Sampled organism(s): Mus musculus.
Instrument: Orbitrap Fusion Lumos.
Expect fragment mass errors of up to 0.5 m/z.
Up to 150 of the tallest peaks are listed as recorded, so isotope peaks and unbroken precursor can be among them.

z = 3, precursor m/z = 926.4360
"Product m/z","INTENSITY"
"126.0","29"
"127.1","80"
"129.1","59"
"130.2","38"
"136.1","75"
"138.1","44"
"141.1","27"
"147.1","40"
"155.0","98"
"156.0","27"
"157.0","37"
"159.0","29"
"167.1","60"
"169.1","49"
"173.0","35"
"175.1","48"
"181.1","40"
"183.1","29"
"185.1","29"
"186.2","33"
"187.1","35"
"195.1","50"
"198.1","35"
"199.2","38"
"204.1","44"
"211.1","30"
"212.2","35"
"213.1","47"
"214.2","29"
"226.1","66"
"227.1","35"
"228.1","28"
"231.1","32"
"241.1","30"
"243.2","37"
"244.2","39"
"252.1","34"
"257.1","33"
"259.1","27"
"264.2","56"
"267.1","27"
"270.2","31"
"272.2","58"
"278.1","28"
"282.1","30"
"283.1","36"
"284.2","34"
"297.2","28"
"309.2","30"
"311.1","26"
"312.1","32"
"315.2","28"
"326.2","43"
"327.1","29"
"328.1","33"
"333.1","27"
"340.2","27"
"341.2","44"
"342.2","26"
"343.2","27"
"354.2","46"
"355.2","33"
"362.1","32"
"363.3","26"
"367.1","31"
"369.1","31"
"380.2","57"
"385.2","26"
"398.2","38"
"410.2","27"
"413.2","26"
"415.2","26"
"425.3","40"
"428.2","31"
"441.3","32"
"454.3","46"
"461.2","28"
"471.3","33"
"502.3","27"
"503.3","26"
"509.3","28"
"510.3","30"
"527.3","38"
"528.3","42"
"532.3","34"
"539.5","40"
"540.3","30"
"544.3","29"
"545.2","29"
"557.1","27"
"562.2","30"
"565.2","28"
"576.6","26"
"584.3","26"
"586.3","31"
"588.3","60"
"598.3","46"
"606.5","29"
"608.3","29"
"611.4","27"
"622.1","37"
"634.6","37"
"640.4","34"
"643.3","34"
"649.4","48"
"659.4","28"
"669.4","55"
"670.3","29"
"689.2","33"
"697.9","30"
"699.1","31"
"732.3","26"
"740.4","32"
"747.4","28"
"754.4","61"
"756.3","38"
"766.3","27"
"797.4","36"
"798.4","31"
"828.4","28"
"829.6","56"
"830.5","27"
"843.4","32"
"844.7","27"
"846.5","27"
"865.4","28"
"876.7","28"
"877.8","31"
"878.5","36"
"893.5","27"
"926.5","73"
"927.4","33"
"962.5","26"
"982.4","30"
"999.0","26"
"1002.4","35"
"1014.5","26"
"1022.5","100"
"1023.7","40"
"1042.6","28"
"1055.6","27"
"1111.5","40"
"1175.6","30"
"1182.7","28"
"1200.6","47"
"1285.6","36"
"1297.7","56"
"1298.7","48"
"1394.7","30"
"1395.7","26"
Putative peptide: GPAGAAAFLHEPPS[Phospho]PPPSFDHYLGHK (0.99)
Modifications: phosphorylation on S14
Chemical formula: C126H178N33O37P
Mass error: +2.3 ppm
Intensity explained: 23%
Protein match: Protein FAM171A2 (Fam171a2, A2A699)
Precursor neutral mass: 2776.286 Da
Peaks accounted for:
127.1 a2
129.1 y1-H2O
136.1 Y immonium
147.1 y1
155.0 b2
198.1 a3
226.1 b3
283.1 b4
284.2 y2
341.2 y3
354.2 b5
425.3 b6
454.3 y4
643.3 b8
697.9 y12^2
754.4 y6
756.3 b9
878.5 y15^2
893.5 b10
962.5 y17-H3PO4^2
1022.5 b11
1200.6 y10
1297.7 y11
1298.7 y11 isotope
1394.7 y12
1395.7 y12 isotope